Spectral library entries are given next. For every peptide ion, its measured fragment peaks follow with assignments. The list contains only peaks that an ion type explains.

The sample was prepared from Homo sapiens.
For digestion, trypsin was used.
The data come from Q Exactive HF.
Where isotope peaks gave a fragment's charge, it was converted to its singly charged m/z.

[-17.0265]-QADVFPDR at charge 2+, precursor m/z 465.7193
155.081/8[a2]  157.108/2[y1-H2O]  158.092/4[y1-NH3]  175.119/65[y1]  183.076/13[b2]  187.107/23[internal DV-CO]  213.087/4[internal PD]  215.102/3[internal DV]
270.108/1[a3]  273.119/7[y2-NH3]  290.146/5[y2]  298.102/23[b3]  369.175/52[a4]  387.198/100[y3]  397.167/5[b4]  516.253/1[y4-H2O]
534.267/93[y4]  633.337/6[y5]  748.359/3[y6]
Est. probability: 99%

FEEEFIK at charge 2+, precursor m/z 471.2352
147.112/91[y1]  249.123/100[a2]  260.196/36[y2]  277.117/45[b2]  406.162/42[b3]  407.265/25[y3]  536.301/19[y4]  665.349/66[y5]
776.378/13[y6-H2O]  794.393/59[y6]
Est. probability: 99%